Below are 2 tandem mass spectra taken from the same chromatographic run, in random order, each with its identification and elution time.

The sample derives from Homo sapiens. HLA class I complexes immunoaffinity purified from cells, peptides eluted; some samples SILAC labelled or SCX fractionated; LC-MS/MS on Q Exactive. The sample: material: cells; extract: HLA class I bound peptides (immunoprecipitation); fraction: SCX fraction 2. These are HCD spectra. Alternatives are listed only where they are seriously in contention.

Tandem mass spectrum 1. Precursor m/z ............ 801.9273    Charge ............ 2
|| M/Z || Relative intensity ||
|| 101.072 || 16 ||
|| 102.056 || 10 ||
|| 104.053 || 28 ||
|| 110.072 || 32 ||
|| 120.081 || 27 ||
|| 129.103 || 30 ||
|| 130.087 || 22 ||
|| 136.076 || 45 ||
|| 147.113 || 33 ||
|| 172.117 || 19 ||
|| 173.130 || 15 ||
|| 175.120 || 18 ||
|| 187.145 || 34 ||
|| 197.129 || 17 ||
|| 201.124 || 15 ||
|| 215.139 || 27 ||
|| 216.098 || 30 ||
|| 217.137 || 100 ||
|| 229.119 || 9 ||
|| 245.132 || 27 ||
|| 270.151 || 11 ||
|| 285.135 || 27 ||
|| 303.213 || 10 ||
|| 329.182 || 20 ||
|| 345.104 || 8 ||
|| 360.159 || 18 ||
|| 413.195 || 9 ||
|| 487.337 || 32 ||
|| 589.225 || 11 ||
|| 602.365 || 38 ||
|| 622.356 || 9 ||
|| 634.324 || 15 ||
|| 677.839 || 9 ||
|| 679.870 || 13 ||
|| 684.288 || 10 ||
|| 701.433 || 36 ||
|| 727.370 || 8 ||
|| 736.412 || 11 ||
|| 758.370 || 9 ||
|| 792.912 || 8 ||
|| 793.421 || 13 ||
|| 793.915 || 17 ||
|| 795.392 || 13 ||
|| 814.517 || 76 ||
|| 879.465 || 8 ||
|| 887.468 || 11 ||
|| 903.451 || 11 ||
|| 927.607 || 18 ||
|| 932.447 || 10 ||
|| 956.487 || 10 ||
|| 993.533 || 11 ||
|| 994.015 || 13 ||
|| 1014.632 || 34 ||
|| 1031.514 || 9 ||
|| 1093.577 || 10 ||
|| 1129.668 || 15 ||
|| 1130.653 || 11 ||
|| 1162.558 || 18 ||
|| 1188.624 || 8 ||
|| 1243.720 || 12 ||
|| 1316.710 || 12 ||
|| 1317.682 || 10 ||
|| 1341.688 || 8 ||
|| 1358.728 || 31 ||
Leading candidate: MLDNDSILVDAIRK [99%]
Ions assigned:
147.113	y1
303.213	y2
487.337	y4
602.365	y5
701.433	y6
814.517	y7
927.607	y8
1014.632	y9
1129.668	y10
622.356	y11 2+
1358.728	y12
679.870	y12 2+
736.412	y13 2+
245.132	b2
360.159	b3
589.225	b5
129.103	y1-H2O
130.087	y1-NH3
217.137	a2
793.421	precursor-NH3 2+
173.130	internal-SI-CO
201.124	internal-SI
229.119	internal-LD
345.104	internal-DND
104.053	imm(M)
Recorded at 159.9 min

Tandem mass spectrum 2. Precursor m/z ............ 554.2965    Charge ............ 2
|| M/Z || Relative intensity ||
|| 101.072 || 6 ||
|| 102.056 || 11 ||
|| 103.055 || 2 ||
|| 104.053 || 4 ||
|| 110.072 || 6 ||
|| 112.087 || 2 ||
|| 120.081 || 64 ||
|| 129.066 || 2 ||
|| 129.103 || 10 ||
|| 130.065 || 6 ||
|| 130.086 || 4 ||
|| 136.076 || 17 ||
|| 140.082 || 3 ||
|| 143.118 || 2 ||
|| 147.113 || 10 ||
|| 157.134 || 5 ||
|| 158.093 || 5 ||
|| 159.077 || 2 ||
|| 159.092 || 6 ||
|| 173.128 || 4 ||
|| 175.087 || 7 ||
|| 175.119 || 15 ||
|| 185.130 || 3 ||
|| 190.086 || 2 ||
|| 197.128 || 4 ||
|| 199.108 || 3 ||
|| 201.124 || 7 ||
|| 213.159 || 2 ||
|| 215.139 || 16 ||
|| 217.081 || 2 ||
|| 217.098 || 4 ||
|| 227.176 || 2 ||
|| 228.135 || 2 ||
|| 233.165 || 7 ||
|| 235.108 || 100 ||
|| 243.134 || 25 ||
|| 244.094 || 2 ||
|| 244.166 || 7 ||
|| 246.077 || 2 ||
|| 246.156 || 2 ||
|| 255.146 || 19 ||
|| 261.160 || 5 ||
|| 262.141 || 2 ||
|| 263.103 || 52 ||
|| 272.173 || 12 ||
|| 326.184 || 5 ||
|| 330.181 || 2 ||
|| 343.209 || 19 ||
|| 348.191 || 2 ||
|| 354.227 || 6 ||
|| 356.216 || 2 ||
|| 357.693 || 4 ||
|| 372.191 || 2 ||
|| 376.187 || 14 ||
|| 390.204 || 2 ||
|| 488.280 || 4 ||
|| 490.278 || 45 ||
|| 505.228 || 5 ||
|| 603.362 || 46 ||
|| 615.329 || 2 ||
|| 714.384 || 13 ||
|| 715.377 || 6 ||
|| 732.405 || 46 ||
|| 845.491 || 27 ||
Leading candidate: DFLQ[+0.9840]LFAPR [99%]
Ions assigned:
175.119	y1
272.173	y2
343.209	y3
490.278	y4
603.362	y5
732.405	y6
845.491	y7
263.103	b2
376.187	b3
505.228	b4
158.093	y1-NH3
255.146	y2-NH3
326.184	y3-NH3
715.377	y6-NH3
235.108	a2
348.191	a3
215.139	internal-LQ[+0.9840]-CO
233.165	internal-FL-CO
243.134	internal-LQ[+0.9840]
261.160	internal-FL
356.216	internal-LQ[+0.9840]L
390.204	internal-FLQ[+0.9840]
112.087	imm(R-NH3)
120.081	imm(F)
Recorded at 224.6 min